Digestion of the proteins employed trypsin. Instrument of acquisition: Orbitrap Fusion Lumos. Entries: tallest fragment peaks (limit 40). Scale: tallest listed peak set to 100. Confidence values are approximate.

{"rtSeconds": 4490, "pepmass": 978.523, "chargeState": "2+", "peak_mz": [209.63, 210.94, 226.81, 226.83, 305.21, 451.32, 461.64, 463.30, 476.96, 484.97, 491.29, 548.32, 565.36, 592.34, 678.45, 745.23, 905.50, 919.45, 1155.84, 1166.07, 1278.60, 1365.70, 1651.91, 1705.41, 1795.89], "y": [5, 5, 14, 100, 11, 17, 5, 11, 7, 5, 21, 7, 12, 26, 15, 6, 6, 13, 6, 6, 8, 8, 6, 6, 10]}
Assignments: y1 +K[TMTpro] (451.32), y2 +N (565.36), y3 +L (678.45), b1 +[TMTpro]-W (491.29), b2 +T (592.34), b5 +PDD (919.45), b8 +EMV (1278.60), a1 (463.30), cleaved tag (305.21)
Proposed peptides: {"[TMTpro]-WTPDDEMVLNK[TMTpro]": 0.99}
Bonds covered: 6 of 10
Order not shown by the fragments: P3-D5, E6-V8